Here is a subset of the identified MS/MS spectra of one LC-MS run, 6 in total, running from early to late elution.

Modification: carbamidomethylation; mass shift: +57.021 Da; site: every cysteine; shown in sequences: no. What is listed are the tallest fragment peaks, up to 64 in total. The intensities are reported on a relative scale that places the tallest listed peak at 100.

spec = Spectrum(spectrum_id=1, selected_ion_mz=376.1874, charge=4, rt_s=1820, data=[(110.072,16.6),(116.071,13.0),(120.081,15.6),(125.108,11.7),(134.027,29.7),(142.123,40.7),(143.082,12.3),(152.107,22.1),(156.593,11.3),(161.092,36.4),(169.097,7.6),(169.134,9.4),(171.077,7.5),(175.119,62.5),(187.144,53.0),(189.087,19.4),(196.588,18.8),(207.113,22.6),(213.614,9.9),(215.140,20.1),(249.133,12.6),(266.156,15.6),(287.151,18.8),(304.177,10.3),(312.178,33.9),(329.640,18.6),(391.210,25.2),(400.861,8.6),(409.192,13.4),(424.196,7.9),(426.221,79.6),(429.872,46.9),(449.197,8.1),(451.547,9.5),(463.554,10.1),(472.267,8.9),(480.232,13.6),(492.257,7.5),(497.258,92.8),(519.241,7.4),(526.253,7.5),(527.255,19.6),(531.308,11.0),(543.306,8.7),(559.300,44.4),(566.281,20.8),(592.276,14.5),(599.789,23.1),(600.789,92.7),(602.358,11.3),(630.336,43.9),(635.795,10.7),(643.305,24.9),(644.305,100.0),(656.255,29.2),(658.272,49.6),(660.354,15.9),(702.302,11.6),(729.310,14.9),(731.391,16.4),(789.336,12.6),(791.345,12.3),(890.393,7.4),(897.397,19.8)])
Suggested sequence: LTSFRPAACAN(+0.98)HR (near certain, 99%)
Precursor mass error: -3.4 ppm
Cleavages seen: 9 of 12
Protein match: Beta-crystallin A4 (CRYBA4, P53673)
Protein's organism: Homo sapiens
Neutral mass: 1500.720 Da
Labelled peaks: y1 +R 175.119; y2 +H 312.178; y2(2+) 156.593; y5 +CAN(+0.98) 658.272; y5(2+) 329.640; y6 +A 729.310; y8 +PA 897.397; y9(2+) +R 527.255; y10(2+) +F 600.789; y10(3+) 400.861; y11(2+) +S 644.305; y11(3+) 429.872; y12(3+) +T 463.554; b2 +LT 215.140; y3-H2O 409.192; y4-H2O 480.232; y10-NH3(2+) 592.276; y11-NH3(2+) 635.795; a2 187.144; int AA 143.082; int TS-CO 161.092; int PA 169.097; int TS-H2O 171.077; int TS 189.087; int FR 304.177; int SFR 391.210; int FRPA 472.267; int TSFR 492.257; immonium H 110.072; immonium F 120.081

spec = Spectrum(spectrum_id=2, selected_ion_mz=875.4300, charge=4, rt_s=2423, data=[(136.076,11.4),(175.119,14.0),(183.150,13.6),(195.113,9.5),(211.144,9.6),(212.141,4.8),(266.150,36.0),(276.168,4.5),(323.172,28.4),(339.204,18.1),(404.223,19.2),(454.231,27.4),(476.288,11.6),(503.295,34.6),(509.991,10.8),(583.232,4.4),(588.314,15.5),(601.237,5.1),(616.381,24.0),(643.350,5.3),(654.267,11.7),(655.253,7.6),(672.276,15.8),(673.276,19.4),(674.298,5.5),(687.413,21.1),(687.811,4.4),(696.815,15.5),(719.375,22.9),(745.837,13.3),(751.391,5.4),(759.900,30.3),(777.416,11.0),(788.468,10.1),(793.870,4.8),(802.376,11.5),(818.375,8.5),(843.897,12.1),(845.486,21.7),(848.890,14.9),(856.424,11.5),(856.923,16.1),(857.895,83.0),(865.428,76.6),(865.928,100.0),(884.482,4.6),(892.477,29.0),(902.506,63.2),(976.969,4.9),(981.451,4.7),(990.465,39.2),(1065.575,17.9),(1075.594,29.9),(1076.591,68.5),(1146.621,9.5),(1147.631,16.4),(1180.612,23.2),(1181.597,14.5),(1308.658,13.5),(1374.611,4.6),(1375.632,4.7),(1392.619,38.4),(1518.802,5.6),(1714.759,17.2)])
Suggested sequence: EDTGVHSQTHTQAPPQPPAPLQDYGGTAIVQTR via the M+1 peak (very likely, 90%)
Cleavages seen: 16 of 32
Protein match: Protein PRR14L (PRR14L, Q5THK1)
Protein's organism: Homo sapiens
Neutral mass: 3497.691 Da (M+1 peak)
Labelled peaks: y1 +R 175.119; y2 +T 276.168; y3 +Q 404.223; y4 +V 503.295; y5 +I 616.381; y6 +A 687.413; y7 +T 788.468; y8 +G 845.486; y9 +G 902.506; y10 +Y 1065.575; y11 +D 1180.612; y12 +Q 1308.658; y14 +PL 1518.802; y14(2+) 759.900; y17(2+) +PPA 892.477; b13 1392.619; b13(2+) 696.815; b15(2+) +PP 793.870; b16(2+) +Q 857.895; b19(2+) +PPA 990.465; y14-NH3(2+) 751.391; b13-H2O 1374.611; b13-H2O(2+) 687.811; b16-H2O(2+) 848.890; b19-H2O(2+) 981.451; int PL-CO 183.150; int PP 195.113; int PL 211.144; int APP 266.150; int PPQ 323.172; int PLQ 339.204; int PLQD 454.231; int PPAPL 476.288; int PPQPPA 588.314; immonium Y 136.076

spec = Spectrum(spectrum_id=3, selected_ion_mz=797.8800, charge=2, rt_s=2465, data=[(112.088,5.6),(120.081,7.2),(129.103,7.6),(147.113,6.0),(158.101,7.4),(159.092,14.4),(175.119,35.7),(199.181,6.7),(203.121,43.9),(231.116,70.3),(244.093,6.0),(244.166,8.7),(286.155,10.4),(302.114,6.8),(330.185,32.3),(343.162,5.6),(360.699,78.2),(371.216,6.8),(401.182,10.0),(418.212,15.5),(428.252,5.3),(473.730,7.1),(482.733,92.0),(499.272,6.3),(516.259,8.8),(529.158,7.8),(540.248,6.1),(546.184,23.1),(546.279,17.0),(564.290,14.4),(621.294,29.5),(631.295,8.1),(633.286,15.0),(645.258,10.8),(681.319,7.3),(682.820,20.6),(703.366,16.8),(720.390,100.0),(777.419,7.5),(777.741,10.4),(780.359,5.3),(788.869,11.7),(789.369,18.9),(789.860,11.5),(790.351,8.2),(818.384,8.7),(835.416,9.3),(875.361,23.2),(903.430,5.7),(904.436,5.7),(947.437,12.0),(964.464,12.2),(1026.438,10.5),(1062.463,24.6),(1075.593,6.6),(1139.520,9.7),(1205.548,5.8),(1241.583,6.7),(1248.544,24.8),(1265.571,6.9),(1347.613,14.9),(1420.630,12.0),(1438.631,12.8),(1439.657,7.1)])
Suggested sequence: MVVWDEDGFQGRR (near certain, 99%)
Precursor mass error: +6.0 ppm
Cleavages seen: 7 of 12
Protein match: Beta-crystallin A4 (CRYBA4, P53673)
Protein's organism: Homo sapiens
Neutral mass: 1593.745 Da
Labelled peaks: y1 +R 175.119; y6 720.390; y6(2+) 360.699; y7 +D 835.416; y7(2+) 418.212; y8 +E 964.464; y8(2+) 482.733; y9(2+) +D 540.248; y10 +W 1265.571; y10(2+) 633.286; y11(2+) +V 682.820; b2 +MV 231.116; b3 +V 330.185; b4 +W 516.259; b5 +D 631.295; b7 +ED 875.361; b12 1420.630; y3-NH3 371.216; y4-NH3 499.272; y6-NH3 703.366; y7-NH3 818.384; y8-NH3 947.437; y8-H2O(2+) 473.730; y9-NH3 1062.463; y10-NH3 1248.544; y11-NH3 1347.613; a2 203.121; prec-H2O(2+) 788.869; prec-NH3(2+) 789.369; int VW 286.155; int WD 302.114; int VWD 401.182; int WDED 546.184; immonium R-NH3 112.088; immonium F 120.081; immonium W 159.092

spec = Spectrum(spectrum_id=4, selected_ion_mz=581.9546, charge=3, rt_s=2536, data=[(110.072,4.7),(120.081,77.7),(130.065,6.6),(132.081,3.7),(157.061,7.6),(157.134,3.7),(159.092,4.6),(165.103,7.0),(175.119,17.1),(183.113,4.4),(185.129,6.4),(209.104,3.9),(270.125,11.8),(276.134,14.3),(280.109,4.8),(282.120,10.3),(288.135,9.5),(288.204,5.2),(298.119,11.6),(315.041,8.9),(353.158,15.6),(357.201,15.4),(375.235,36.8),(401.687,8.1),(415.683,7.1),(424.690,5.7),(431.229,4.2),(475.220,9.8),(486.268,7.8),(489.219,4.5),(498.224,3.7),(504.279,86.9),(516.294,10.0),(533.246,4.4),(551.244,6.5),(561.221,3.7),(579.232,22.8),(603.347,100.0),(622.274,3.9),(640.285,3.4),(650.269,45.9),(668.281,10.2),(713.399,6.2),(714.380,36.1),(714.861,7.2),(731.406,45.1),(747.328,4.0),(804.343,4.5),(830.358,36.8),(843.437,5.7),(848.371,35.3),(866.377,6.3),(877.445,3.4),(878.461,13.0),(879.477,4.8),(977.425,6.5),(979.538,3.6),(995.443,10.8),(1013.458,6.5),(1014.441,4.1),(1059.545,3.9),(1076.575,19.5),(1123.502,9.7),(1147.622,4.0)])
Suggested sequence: EWGSHAPTFQVQ(+0.98)SIR (near certain, 99%)
Precursor mass error: +2.5 ppm
Cleavages seen: 10 of 14
Protein match: Beta-crystallin A4 (CRYBA4, P53673)
Protein's organism: Homo sapiens
Neutral mass: 1742.842 Da
Labelled peaks: y1 +R 175.119; y2 +I 288.204; y3 +S 375.235; y4 +Q(+0.98) 504.279; y5 +V 603.347; y6 +Q 731.406; y9 +PTF 1076.575; y10 +A 1147.622; y13(2+) +GSH 714.861; b6 668.281; b8 +PT 866.377; b9 +F 1013.458; y4-H2O 486.268; y6-H2O 713.399; y6-NH3 714.380; y6-H2O(2+) 357.201; y7-NH3(2+) 431.229; y9-NH3 1059.545; b2-H2O 298.119; b5-H2O 579.232; b6-H2O 650.269; b7-H2O 747.328; b8-H2O 848.371; b8-H2O(2+) 424.690; b9-H2O 995.443; b9-H2O(2+) 498.224; b10-H2O 1123.502; a2 288.135; a6 640.285; int HA 209.104; int FQ 276.134; int GSH 282.120; int GSHA 353.158; immonium H 110.072; immonium F 120.081; immonium W 159.092

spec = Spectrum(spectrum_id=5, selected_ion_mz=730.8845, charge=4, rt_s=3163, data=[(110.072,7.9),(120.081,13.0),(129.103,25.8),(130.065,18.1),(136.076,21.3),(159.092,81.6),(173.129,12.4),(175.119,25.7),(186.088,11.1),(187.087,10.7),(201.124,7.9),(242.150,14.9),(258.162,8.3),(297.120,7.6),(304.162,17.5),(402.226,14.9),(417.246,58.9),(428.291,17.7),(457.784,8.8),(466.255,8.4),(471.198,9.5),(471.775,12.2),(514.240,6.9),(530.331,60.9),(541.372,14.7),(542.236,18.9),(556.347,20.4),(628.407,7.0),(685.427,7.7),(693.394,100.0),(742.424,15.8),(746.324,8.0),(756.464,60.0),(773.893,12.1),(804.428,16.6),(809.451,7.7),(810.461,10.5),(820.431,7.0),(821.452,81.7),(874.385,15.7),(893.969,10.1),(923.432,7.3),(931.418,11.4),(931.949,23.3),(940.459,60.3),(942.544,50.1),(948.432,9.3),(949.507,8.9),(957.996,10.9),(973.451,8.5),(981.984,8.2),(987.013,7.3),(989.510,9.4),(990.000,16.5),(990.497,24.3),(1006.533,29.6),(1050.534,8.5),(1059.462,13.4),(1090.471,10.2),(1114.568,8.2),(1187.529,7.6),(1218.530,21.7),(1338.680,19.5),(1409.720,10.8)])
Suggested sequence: SLKVLSGAWVGFEHAGFQGQQYILER (near certain, 99%)
Precursor mass error: +2.0 ppm
Cleavages seen: 21 of 25
Protein match: Beta-crystallin A4 (CRYBA4, P53673)
Protein's organism: Homo sapiens
Neutral mass: 2919.509 Da
Labelled peaks: y1 +R 175.119; y2 +E 304.162; y3 +L 417.246; y4 +I 530.331; y5 +Y 693.394; y6 +Q 821.452; y7 +Q 949.507; y8 +G 1006.533; y11 +GFQ 1338.680; y12 +A 1409.720; y13(2+) +H 773.893; y16(2+) +GFE 940.459; y17(2+) +V 990.000; b2 +SL 201.124; b4 +KV 428.291; b5 +L 541.372; b6 +S 628.407; b7 +G 685.427; b8 +A 756.464; b9 +W 942.544; b9(2+) 471.775; b16(2+) 820.431; b17(2+) +F 893.969; b18(2+) +Q 957.996; b20(2+) +GQ 1050.534; b21(2+) +Q 1114.568; y6-NH3 804.428; y6-H2O(2+) 402.226; y7-H2O(2+) 466.255; y8-NH3 989.510; y16-NH3(2+) 931.949; a2 173.129; int QG 186.088; int GFEH 471.198; immonium H 110.072; immonium F 120.081; immonium Y 136.076; immonium W 159.092; y17(2+) 13C 990.497

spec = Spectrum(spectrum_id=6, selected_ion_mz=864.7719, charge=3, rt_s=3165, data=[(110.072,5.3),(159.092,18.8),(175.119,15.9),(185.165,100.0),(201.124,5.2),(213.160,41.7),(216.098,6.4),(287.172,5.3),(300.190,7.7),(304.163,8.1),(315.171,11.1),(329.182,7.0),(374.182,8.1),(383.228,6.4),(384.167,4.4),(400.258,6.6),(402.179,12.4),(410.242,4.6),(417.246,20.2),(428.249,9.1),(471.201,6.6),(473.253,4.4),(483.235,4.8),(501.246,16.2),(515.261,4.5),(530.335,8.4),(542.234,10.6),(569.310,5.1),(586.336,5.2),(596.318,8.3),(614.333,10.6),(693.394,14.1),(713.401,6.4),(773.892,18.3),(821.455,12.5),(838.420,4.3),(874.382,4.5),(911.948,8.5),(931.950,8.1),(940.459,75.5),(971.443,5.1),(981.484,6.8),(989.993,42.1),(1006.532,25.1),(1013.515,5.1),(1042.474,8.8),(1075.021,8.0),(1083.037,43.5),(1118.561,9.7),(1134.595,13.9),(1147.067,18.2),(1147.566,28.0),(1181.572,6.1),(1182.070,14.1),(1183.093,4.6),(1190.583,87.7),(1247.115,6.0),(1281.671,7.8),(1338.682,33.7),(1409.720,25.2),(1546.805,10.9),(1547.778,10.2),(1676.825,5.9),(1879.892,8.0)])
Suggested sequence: VLSGAWVGFEHAGFQGQQYILER (near certain, 99%)
Precursor mass error: +0.7 ppm
Cleavages seen: 21 of 22
Protein match: Beta-crystallin A4 (CRYBA4, P53673)
Protein's organism: Homo sapiens
Neutral mass: 2591.294 Da
Labelled peaks: y1 +R 175.119; y2 +E 304.163; y3 +L 417.246; y4 +I 530.335; y5 +Y 693.394; y6 +Q 821.455; y8 +GQ 1006.532; y9 +Q 1134.595; y10 +F 1281.671; y11 +G 1338.682; y12 +A 1409.720; y13(2+) +H 773.892; y14(2+) +E 838.420; y15(2+) +F 911.948; y16 +G 1879.892; y16(2+) 940.459; y17(2+) +V 989.993; y18(2+) +W 1083.037; y19(2+) +A 1118.561; y20(2+) +G 1147.067; y21(2+) +S 1190.583; y22(2+) +L 1247.115; b2 +VL 213.160; b3 +S 300.190; b5 +GA 428.249; b6 +W 614.333; b7 +V 713.401; y16-NH3(2+) 931.950; y17-NH3(2+) 981.484; y21-H2O(2+) 1181.572; y21-NH3(2+) 1182.070; b5-H2O 410.242; b6-H2O 596.318; a2 185.165; a5 400.258; a6 586.336; int LS 201.124; int SGA 216.098; int LSGA 329.182; int SGAW 402.179; int GFEH 471.201; immonium H 110.072; immonium W 159.092; y20(2+) 13C 1147.566

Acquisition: Species of origin: Homo sapiens. Cleaved with trypsin. Fragmentation: HCD.